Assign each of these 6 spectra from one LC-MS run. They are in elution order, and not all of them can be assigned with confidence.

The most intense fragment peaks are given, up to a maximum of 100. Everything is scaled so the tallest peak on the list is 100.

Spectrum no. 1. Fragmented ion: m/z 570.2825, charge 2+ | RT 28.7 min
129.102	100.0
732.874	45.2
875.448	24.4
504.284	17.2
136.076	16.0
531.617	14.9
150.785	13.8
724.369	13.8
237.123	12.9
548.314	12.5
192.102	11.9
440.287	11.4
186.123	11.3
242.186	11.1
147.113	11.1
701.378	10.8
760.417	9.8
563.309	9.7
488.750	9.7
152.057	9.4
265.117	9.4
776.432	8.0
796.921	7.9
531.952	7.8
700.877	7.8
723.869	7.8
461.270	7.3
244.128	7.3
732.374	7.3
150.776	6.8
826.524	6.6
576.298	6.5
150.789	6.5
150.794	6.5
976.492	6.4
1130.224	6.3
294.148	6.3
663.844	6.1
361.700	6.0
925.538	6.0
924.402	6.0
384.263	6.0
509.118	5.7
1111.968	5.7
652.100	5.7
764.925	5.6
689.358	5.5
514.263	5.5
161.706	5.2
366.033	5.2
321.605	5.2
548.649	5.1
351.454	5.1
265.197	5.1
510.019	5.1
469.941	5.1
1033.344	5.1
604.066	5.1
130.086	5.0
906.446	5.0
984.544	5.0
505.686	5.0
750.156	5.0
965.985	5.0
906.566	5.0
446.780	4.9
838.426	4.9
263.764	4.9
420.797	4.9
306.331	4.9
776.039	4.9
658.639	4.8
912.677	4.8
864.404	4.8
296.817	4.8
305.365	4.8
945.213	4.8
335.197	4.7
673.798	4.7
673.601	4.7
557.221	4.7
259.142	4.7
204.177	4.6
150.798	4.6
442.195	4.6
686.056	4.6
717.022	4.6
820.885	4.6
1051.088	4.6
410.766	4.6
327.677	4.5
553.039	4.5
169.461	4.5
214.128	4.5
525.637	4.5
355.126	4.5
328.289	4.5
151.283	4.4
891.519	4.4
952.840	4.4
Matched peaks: [(147.113, "y1 +K"), (461.270, "y4 +DAK"), (576.298, "y5 +D"), (760.417, "y7 +AL"), (875.448, "y8 +D"), (976.492, "y9 +T"), (488.750, "y9(2+)"), (265.117, "b2 +YT"), (129.102, "y1-H2O"), (130.086, "y1-NH3"), (237.123, "a2"), (136.076, "immonium Y")]
ID: YTDALDDAKK
Reliability: high, 90%
Also possible: none close

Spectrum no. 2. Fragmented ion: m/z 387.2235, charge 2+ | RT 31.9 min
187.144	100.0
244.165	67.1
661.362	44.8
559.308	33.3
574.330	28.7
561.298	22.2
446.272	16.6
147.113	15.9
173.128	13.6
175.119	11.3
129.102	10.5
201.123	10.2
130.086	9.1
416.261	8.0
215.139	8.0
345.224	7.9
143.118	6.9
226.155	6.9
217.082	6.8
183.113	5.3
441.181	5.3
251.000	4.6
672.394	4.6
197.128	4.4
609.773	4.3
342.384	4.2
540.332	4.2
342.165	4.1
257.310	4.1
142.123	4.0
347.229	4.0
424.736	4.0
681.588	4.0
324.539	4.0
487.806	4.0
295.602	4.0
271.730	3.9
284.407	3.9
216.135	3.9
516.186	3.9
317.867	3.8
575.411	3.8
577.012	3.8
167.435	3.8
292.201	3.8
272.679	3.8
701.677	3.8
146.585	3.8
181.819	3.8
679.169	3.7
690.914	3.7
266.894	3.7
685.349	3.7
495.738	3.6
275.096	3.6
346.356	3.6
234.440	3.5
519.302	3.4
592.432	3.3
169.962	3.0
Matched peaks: [(147.113, "y1 +K"), (244.165, "y2 +P"), (559.308, "y5 +SEV"), (672.394, "y6 +L"), (215.139, "b2 +TL"), (129.102, "y1-H2O"), (130.086, "y1-NH3"), (226.155, "y2-H2O"), (197.128, "b2-H2O"), (187.144, "a2"), (173.128, "internal LS-CO"), (183.113, "internal LS-H2O"), (201.123, "internal LS"), (217.082, "internal SE")]
ID: TLSEVPK
Reliability: moderate, 80%
Also possible: none close

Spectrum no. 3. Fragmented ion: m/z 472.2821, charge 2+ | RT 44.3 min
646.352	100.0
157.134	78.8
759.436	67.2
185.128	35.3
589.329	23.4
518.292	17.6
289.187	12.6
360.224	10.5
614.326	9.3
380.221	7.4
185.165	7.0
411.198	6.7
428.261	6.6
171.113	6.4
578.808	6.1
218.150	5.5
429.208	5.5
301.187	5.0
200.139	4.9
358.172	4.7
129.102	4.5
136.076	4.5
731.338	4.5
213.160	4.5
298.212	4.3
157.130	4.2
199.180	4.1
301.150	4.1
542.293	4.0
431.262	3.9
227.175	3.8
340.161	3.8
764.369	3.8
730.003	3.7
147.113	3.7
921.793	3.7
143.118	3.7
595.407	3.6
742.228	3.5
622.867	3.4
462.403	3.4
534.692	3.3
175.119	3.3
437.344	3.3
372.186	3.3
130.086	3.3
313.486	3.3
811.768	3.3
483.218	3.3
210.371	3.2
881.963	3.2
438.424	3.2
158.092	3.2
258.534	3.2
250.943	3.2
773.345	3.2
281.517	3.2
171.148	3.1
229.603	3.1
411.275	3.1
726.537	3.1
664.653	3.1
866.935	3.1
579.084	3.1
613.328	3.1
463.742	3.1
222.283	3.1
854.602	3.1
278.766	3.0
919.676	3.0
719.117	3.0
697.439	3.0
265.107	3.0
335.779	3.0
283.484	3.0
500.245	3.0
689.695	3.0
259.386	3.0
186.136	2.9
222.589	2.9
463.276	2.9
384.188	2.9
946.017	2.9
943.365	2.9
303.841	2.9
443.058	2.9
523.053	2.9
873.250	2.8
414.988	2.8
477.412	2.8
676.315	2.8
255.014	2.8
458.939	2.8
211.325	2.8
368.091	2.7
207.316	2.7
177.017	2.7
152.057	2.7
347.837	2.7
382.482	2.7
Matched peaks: [(147.113, "y1 +K"), (218.150, "y2 +A"), (289.187, "y3 +A"), (360.224, "y4 +A"), (431.262, "y5 +A"), (518.292, "y6 +S"), (589.329, "y7 +A"), (646.352, "y8 +G"), (759.436, "y9 +L"), (380.221, "y9(2+)"), (185.128, "b2 +AL"), (298.212, "b3 +L"), (129.102, "y1-H2O"), (130.086, "y1-NH3"), (200.139, "y2-H2O"), (157.134, "a2"), (463.276, "parent-H2O(2+)"), (143.118, "internal LG-CO"), (171.113, "internal LG"), (199.180, "internal LL-CO"), (227.175, "internal LL"), (301.150, "internal ASAA")]
ID: ALLGASAAAAK
Reliability: very high, 99%
Also possible: none close

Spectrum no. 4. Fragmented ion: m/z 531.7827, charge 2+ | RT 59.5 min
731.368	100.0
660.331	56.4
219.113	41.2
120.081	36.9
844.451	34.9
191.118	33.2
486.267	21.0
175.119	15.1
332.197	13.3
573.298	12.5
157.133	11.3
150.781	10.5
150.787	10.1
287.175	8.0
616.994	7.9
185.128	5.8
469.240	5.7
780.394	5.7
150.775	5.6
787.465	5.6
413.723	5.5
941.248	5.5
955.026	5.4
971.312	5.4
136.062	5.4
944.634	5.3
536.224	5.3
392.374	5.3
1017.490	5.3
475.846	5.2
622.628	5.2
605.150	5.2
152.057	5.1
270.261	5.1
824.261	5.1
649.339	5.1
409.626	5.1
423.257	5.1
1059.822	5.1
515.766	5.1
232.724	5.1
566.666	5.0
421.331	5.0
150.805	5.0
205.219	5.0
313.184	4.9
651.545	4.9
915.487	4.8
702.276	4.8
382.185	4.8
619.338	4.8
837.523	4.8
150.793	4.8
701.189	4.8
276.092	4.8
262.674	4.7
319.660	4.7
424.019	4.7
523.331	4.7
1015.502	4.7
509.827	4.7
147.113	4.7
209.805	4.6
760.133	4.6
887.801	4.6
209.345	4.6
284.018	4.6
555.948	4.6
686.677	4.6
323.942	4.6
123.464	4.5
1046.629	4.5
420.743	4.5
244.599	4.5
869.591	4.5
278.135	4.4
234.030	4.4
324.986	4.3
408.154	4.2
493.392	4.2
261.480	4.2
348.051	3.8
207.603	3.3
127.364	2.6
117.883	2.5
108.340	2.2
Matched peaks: [(175.119, "y1 +R"), (486.267, "y4 +PVD"), (573.298, "y5 +S"), (660.331, "y6 +S"), (731.368, "y7 +A"), (844.451, "y8 +I"), (915.487, "y9 +A"), (219.113, "b2 +FA"), (332.197, "b3 +I"), (469.240, "y4-NH3"), (413.723, "y8-H2O(2+)"), (191.118, "a2"), (157.133, "internal AI-CO"), (185.128, "internal AI"), (120.081, "immonium F")]
ID: FAIASSPVDR
Reliability: very high, 99%
Also possible: none close

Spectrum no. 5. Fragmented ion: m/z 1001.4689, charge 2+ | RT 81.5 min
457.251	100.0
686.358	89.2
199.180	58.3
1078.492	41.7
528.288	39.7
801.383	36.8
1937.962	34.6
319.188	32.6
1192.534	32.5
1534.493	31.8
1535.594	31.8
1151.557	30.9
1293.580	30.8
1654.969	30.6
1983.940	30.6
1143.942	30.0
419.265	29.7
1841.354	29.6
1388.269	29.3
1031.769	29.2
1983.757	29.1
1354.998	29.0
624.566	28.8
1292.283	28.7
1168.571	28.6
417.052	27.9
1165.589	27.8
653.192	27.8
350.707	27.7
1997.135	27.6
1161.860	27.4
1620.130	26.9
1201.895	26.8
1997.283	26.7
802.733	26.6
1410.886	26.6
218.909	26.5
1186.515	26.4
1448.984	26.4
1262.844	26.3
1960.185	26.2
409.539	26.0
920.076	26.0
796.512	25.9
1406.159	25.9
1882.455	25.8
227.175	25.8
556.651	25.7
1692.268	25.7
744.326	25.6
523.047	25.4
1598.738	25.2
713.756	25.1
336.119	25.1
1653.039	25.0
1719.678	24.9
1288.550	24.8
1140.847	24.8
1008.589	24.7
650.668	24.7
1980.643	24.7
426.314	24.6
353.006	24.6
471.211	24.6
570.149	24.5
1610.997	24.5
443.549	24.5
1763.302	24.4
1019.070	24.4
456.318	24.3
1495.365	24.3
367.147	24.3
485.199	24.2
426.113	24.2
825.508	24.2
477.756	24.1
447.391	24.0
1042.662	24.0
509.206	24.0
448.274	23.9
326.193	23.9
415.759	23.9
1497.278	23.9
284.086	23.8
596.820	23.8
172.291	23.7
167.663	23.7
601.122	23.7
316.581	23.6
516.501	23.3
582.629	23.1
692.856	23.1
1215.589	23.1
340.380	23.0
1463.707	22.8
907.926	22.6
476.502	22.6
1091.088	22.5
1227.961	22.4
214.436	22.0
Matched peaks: [(457.251, "y4"), (528.288, "y5 +A"), (686.358, "y7 +GT"), (801.383, "y8 +D"), (1078.492, "y11 +GGY"), (1192.534, "y12 +N"), (1293.580, "y13 +T"), (227.175, "b2 +LI"), (199.180, "a2")]
ID: LIGYDFTNGGYDGTAPANR
Reliability: high, 90%
Also possible: none close

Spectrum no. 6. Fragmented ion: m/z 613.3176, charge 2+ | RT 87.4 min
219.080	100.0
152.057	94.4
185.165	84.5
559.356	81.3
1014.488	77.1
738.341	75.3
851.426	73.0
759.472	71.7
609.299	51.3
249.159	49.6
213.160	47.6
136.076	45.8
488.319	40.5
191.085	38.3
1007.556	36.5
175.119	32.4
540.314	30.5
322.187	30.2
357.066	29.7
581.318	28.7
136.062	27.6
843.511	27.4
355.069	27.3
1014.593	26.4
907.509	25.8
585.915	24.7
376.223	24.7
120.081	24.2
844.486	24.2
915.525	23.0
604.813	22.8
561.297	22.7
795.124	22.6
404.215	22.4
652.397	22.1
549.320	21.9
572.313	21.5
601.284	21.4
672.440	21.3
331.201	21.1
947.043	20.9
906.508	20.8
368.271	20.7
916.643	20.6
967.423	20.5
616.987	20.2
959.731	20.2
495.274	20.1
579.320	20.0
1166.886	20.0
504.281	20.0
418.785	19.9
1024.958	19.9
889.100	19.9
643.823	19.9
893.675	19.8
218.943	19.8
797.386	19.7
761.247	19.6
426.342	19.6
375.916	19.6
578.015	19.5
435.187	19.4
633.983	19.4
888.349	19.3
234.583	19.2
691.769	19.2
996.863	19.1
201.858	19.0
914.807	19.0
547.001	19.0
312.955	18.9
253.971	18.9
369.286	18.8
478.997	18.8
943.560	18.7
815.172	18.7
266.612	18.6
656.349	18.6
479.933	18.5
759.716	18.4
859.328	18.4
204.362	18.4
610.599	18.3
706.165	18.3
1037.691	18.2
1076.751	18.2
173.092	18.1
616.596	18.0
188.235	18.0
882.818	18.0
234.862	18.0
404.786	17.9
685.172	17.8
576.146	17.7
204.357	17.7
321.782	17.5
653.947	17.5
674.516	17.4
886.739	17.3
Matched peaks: [(175.119, "y1 +R"), (488.319, "y4 +SLL"), (559.356, "y5 +A"), (672.440, "y6 +L"), (759.472, "y7 +S"), (906.508, "y8 +M[Oxidation]"), (1007.556, "y9 +T"), (504.281, "y9(2+)"), (219.080, "b2 +M[Oxidation]A"), (943.560, "y9-CH4SO"), (495.274, "y9-H2O(2+)"), (191.085, "a2"), (581.318, "parent-CH4SO(2+)")]
ID: M[Oxidation]ATM[Oxidation]SLASLLR
Reliability: very high, 99%
Also possible: none close
Likely co-fragmented peptide: VLVAGLLGTAANK (2+, m/z 613.88): b2 213.160, y6 561.297, y9 844.486, y10 915.525, y11 1014.593

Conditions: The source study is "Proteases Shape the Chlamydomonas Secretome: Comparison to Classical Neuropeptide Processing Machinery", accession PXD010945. The biological material was derived from Chlamydomonas reinhardtii. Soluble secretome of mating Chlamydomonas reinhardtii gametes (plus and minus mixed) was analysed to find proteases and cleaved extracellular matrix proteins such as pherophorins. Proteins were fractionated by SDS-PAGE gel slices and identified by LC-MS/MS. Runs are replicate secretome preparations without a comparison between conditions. Protein cleavage by trypsin. Run on Orbitrap Fusion.